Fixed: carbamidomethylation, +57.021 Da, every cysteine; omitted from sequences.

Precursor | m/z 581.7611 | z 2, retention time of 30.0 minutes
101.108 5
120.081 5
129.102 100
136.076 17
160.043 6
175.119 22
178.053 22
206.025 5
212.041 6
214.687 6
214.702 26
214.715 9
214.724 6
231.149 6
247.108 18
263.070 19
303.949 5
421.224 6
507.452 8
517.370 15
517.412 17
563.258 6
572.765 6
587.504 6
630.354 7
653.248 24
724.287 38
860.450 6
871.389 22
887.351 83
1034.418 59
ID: KFYACSACR 0.99
Precursor error: +1.5 ppm
Intensity explained: 44%
Cleavages seen: 5 of 8
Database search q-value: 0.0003
Species: Mus musculus
Measured neutral mass: 1161.508 Da
Marked peaks: 887.351 is y7 | 1034.418 is y8 | 724.287 is y6 | 653.248 is y5 | 175.119 is y1 | 136.076 is imm. Y | 421.224 is b3-H2O | 120.081 is imm. F | 101.108 is a1

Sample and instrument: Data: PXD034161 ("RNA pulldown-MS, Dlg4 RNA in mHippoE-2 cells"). Sample from Mus musculus. The study seeks RNA-binding proteins that prefer m6A-modified RNA, using a biotinylated RNA bait from a known m6A site in the Dlg4 (PSD-95) mRNA 3'-UTR. Lysates of a mouse hippocampal cell line were pulled down with m6A-RNA, unmodified A-RNA or no RNA, and the eluates were compared by proteomics. The sample: strain: mHippoE-2; material: hippocampal cell line lysate; extract: RNA pulldown, streptavidin-agarose, biotin elution. Protease for the digest: trypsin. What were the spectra measured on? Q Exactive HF.